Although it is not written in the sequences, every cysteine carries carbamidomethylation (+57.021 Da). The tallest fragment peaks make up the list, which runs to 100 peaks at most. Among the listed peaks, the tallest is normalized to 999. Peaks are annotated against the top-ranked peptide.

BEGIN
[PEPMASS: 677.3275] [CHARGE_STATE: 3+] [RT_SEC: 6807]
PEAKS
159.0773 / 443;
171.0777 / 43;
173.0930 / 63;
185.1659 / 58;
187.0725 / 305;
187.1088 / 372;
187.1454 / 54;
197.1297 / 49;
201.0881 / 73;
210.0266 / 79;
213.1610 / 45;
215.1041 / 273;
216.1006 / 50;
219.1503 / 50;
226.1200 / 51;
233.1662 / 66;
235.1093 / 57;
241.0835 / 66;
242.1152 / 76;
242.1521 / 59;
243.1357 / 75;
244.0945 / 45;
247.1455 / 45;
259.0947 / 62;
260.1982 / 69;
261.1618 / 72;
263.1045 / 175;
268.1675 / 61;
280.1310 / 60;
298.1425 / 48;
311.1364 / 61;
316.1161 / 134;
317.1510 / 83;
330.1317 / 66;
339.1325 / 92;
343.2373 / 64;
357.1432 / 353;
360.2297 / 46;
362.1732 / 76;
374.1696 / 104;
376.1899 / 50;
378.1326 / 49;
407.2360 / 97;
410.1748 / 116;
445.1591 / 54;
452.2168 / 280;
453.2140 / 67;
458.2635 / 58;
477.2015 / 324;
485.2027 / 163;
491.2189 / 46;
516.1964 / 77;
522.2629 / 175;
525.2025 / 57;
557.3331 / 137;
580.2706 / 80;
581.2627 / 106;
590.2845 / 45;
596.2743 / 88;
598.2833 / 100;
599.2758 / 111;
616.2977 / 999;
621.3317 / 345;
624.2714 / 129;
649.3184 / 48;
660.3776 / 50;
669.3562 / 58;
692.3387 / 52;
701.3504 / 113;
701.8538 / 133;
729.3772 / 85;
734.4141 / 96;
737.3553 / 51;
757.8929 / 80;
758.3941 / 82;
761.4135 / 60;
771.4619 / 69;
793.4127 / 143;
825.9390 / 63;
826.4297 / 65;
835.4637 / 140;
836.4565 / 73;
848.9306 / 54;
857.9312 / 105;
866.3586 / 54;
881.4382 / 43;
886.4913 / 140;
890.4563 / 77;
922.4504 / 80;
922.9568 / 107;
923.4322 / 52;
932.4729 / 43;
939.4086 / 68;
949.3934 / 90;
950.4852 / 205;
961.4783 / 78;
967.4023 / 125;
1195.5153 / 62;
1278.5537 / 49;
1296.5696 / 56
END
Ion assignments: nothing assigned
Best candidate: no reliable match

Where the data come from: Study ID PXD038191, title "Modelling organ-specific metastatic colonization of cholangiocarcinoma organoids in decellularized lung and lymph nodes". Taxon: Homo sapiens. Decellularized human lung and lymph node extracellular matrix scaffolds were profiled by proteomics to define tissue-specific ECM composition. The scaffolds serve as a model of metastatic colonization by cholangiocarcinoma organoids. This deposit covers the decellularized tissue samples, label-free. Sample details: material: decellularized lung tissue. Digest: trypsin. Fragmentation was carried out by HCD, with Orbitrap Fusion Lumos as the instrument.